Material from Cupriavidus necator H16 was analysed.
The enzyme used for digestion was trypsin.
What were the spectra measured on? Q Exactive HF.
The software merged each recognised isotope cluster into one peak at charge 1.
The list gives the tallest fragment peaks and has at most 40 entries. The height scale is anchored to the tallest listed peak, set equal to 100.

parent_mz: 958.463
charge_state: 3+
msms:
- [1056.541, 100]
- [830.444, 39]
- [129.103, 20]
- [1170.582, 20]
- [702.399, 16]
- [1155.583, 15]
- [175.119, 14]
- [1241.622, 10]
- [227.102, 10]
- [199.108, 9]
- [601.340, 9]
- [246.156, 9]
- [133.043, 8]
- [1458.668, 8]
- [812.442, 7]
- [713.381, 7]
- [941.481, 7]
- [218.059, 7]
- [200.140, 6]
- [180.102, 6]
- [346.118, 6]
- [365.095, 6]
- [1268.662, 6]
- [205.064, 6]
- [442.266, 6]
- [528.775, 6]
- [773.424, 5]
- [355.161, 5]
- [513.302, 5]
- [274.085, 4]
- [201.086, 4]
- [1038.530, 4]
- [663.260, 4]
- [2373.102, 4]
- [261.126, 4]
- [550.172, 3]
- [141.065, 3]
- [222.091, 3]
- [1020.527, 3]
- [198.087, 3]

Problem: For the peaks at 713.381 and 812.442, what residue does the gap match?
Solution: The distance between the peaks is 99.061, which fits the residue mass of valine (V), 99.068.

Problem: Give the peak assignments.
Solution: 175.119 y1 | 246.156 y2 | 601.340 y6 | 773.424 y8 | 830.444 y9 | 528.775 y11²⁺ | 1170.582 y12 | 1241.622 y13 | 1458.668 y15 | 200.140 b2 | 442.266 b4 | 513.302 b5 | 713.381 b7 | 812.442 b8 | 941.481 b9 | 1155.583 b11 | 1268.662 b12 | 199.108 int PE-CO | 201.086 int EA | 205.064 int M[+15.9949]G | 218.059 int GC[+57.0215] | 227.102 int PE | 261.126 int LM[+15.9949] | 346.118 int C[+57.0215]AN | 355.161 int PEGA | 365.095 int M[+15.9949]GC[+57.0215] | 133.043 immonium C(cam)

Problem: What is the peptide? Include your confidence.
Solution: AKIEAAEVEDVLM[+15.9949]GC[+57.0215]ANPEGATGANIAR [secure, 99%]

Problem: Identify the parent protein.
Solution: Acetyl-CoA C-acyltransferase (H16_A1528, Q0KBG1), residues 42 to 69.

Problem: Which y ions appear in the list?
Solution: y1, y2, y6, y8, y9, y11, y12, y13 and y15.